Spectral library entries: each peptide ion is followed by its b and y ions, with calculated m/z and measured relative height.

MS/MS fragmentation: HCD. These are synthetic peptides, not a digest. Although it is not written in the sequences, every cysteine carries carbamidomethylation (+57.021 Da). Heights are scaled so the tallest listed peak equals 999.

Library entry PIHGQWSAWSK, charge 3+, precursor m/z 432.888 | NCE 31
147.113 280 y1
174.605 150 b3(2+)
203.116 40 b4(2+)
211.144 60 b2
234.145 939 y2
246.134 40 y4(2+)
267.145 200 b5(2+)
289.650 30 y5(2+)
348.203 250 b3
360.185 160 b6(2+)
403.701 50 b7(2+)
405.224 130 b4
420.224 629 y3
491.261 639 y4
533.283 480 b5
543.759 120 y9(2+)
578.293 999 y5
719.362 100 b6
764.373 270 y6
806.394 40 b7
877.432 70 b8
949.453 70 y8

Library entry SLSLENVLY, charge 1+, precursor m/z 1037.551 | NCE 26
201.123 40 b2
288.155 30 b3
295.165 50 y2
401.239 40 b4
530.282 100 b5
637.319 20 y5
644.325 210 b6
743.393 999 b7
750.403 10 y6
837.435 20 y7
856.477 310 b8

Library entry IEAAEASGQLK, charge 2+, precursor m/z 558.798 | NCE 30
147.113 140 y1
243.134 699 b2
260.197 40 y2
314.171 270 b3
385.208 50 b4
388.255 20 y3
402.217 10 y8(2+)
445.277 90 y4
502.256 10 y10(2+)
532.309 180 y5
585.288 20 b6
603.346 320 y6
732.389 320 y7
803.426 320 y8
874.463 999 y9
1003.505 220 y10

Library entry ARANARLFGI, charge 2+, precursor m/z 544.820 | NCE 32
132.102 118 y1
189.123 411 y2
228.146 235 b2
320.686 470 b6(2+)
336.192 176 y3
377.228 59 b7(2+)
413.226 59 b4
450.762 118 b8(2+)
479.272 118 b9(2+)
484.263 59 b5
509.301 118 y9(2+)
676.414 176 y6
790.457 294 y7
861.494 999 y8

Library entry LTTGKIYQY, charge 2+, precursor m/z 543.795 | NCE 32
182.081 999 y1
215.139 729 b2
251.155 10 b5(2+)
310.140 180 y2
373.208 20 b4
389.229 20 b7(2+)
473.203 130 y3
501.303 380 b5
586.287 60 y4
614.387 180 b6
714.382 100 y5
771.404 280 y6
777.451 170 b7
872.451 879 y7
905.509 90 b8
973.499 300 y8

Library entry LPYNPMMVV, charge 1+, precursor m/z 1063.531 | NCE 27
211.144 70 b2
348.195 40 y3
374.207 70 b3
488.250 769 b4
576.288 819 y5
585.303 130 b5
690.331 120 y6
716.344 460 b6
847.384 739 b7
946.453 999 b8
950.447 180 y8